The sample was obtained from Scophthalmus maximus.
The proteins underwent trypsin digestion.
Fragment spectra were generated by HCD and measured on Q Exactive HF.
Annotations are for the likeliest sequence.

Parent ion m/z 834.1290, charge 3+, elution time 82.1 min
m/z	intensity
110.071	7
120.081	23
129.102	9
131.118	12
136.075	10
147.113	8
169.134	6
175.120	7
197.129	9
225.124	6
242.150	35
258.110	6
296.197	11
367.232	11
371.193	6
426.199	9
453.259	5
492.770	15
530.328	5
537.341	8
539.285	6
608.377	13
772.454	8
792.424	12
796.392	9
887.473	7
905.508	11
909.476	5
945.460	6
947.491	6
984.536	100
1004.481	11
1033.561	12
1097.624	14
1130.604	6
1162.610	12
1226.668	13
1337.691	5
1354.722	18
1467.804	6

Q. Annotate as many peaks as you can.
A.
175.120	y1
530.328	y4
772.454	y6
887.473	y7
984.536	y8
492.770	y8(2+)
1097.624	y9
1226.668	y10
1354.722	y11
1467.804	y12
242.150	b2
537.341	b5
608.377	b6
905.508	b9
1033.561	b10
1337.691	y11-NH3
225.124	b2-NH3
169.134	int PV-CO
197.129	int PV
258.110	int QE
296.197	int PVV
367.232	int PVVA
371.193	int IQE
426.199	int PEAQ
539.285	int PEAQI

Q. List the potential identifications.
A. {"LQPVVAPEAQIQEIPDLEELLR": 0.99}